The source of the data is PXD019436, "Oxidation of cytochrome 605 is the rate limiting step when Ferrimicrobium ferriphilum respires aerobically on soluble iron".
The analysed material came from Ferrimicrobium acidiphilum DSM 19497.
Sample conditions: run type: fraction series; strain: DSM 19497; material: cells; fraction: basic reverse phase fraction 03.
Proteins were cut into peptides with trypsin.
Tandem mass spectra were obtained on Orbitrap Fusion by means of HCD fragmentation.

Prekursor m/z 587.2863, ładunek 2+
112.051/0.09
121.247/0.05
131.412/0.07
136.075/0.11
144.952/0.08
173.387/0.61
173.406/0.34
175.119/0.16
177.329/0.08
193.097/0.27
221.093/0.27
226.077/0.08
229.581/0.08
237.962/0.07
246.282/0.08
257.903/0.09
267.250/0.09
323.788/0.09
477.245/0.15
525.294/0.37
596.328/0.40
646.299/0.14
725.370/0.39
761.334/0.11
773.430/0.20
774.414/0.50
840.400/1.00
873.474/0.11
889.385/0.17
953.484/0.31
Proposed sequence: GYIDEAGGVHR (prob. 0.99)
Modified residues: none; Monoisotopic mass: 1172.5574 Da; Error: +0.5 ppm; Bonds covered: 6 of 10; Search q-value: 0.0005; Protein match: Tail assembly chaperone (FEAC_09140, A0A0D8FY62); Location: 12-22; Protein's organism: Ferrimicrobium acidiphilum; Precursor neutral mass: 1172.558 Da; Order not shown by the fragments: G1-Y2, G7-H10
Interpreted peaks: imm Y at 136.075 | y1 at 175.119 | a2 at 193.097 | b2 at 221.093 | y9^2 at 477.245 | y5 at 525.294 | y6 at 596.328 | y7 at 725.370 | y8 at 840.400 | y9 at 953.484